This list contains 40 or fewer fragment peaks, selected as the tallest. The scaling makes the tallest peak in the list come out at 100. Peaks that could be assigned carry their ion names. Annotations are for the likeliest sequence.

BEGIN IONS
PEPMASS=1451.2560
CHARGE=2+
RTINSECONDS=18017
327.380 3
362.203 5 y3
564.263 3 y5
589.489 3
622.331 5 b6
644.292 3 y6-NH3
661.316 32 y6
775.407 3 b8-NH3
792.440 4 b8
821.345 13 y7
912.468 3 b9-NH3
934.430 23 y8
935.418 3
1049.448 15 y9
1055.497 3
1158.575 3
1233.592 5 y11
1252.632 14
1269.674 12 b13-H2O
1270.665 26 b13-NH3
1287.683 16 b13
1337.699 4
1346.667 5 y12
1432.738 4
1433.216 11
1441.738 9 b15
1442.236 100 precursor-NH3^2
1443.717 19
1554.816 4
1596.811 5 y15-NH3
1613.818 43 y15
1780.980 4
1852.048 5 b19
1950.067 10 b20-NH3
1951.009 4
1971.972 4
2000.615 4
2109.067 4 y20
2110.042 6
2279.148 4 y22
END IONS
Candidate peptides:
1. QVASHVGLHSASIPGILALDLC[+57.0215]PSDTNK as its M+1 isotope [0.90]
Mods: carbamidomethylation on C22; Theoretical neutral mass: 2899.4862 Da; Intensity explained: 79%; Cleavages seen: 12 of 27; Source protein: Pre-mRNA-processing factor 19 (PRPF19, Q9UMS4); Location: 209-236; Organism: Homo sapiens; Stretches of unproven order: Q1-V6, G7-L8, H9-I13, P14-G15, A18-L19, S24-D25, T26-K28

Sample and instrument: The sample material stems from Homo sapiens. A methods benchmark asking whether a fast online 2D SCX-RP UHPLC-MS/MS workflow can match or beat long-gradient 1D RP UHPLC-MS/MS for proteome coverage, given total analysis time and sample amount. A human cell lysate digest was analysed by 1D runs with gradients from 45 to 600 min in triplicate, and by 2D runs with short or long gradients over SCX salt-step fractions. Experimental condition: material: cell lysate tryptic digest; method: 1D RP UHPLC-MS/MS, 600 min gradient. The digest was prepared with trypsin. The spectra were recorded with HCD fragmentation.